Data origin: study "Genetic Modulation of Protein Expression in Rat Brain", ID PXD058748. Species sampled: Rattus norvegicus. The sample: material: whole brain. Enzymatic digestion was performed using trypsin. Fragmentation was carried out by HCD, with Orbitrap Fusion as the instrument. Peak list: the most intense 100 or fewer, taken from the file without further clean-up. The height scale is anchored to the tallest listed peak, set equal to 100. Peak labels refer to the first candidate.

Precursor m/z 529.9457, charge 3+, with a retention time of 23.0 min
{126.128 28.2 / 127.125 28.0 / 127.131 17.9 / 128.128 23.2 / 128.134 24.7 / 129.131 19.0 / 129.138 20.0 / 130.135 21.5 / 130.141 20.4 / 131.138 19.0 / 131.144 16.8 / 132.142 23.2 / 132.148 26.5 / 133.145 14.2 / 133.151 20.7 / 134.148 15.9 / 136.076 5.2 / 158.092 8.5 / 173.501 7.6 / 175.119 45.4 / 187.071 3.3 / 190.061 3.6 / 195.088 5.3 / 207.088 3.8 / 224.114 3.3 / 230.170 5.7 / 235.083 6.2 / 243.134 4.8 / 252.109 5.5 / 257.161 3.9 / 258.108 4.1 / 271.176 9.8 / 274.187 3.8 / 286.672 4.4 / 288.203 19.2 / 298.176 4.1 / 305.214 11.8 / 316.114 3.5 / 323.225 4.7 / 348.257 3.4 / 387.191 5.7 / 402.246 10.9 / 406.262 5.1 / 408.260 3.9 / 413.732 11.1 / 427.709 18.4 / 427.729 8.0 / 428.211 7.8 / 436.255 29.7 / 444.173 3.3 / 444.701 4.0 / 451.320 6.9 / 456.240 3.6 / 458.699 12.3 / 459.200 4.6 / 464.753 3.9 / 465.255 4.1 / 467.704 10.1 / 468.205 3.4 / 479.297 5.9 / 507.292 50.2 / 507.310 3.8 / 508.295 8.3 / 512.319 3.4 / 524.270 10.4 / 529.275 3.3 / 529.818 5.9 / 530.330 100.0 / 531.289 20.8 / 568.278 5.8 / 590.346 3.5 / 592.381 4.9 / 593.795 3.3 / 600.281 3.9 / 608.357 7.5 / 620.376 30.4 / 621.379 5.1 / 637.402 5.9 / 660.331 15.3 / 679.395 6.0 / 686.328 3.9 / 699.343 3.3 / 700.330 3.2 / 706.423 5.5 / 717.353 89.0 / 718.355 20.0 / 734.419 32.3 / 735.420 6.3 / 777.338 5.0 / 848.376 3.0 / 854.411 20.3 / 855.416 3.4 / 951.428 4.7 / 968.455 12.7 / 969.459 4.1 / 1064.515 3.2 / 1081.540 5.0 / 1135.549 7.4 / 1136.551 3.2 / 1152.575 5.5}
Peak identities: 175.119 [y1+] | 274.187 [y2+] | 402.246 [y3+] | 660.331 [y5+] | 717.353 [y6+] | 854.411 [y7+] | 427.709 [y7++] | 968.455 [y8+] | 1081.540 [y9+] | 1152.575 [y10+] | 436.255 [b1+] | 507.292 [b2+] | 620.376 [b3+] | 734.419 [b4+] | 464.753 [b6++] | 593.795 [b8++] | 158.092 [y1-NH3+] | 257.161 [y2-NH3+] | 699.343 [y6-H2O+] | 700.330 [y6-NH3+] | 951.428 [y8-NH3+] | 1064.515 [y9-NH3+] | 1135.549 [y10-NH3+] | 568.278 [y10-NH3++] | 427.729 [b5-NH3++] | 456.240 [b6-NH3++] | 408.260 [a1+] | 479.297 [a2+] | 592.381 [a3+] | 706.423 [a4+] | 524.270 [precursor-NH3+++] | 187.071 [internal GE] | 195.088 [internal HG] | 224.114 [internal NH-CO] | 252.109 [internal NH] | 258.108 [internal EQ] | 316.114 [internal GEE] | 444.173 [internal GEEQ] | 305.214 [whole tag] | 126.128 [reporter ion] | 127.125 [reporter ion] | 127.131 [reporter ion] | 128.128 [reporter ion] | 128.134 [reporter ion] | 129.131 [reporter ion] | 129.138 [reporter ion] | 130.135 [reporter ion] | 130.141 [reporter ion] | 131.138 [reporter ion] | 131.144 [reporter ion] | 132.142 [reporter ion] | 132.148 [reporter ion] | 133.145 [reporter ion] | 133.151 [reporter ion] | 134.148 [reporter ion] | 428.211 [y7++ 13C] | 465.255 [b6++ 13C] | 508.295 [b2+ 13C] | 621.379 [b3+ 13C] | 718.355 [y6+ 13C] | 735.420 [b4+ 13C] | 855.416 [y7+ 13C] | 969.459 [y8+ 13C] | 1136.551 [y10-NH3+ 13C]
Best hit: (tmtpro)-MALNHGEEQVR - 99%
Modified residues: a TMTpro tag on the N-terminus; Formula: C60[13C]7H111N19[15N]2O21S; Calculated monoisotopic mass: 1586.8160 Da; Mass error: -0.4 ppm; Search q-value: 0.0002; Source protein: Phosphoglycerate mutase (Bpgm, Q7TP58); Location: 103-113; Taxon: Rattus norvegicus; Measured neutral mass: 1586.815 Da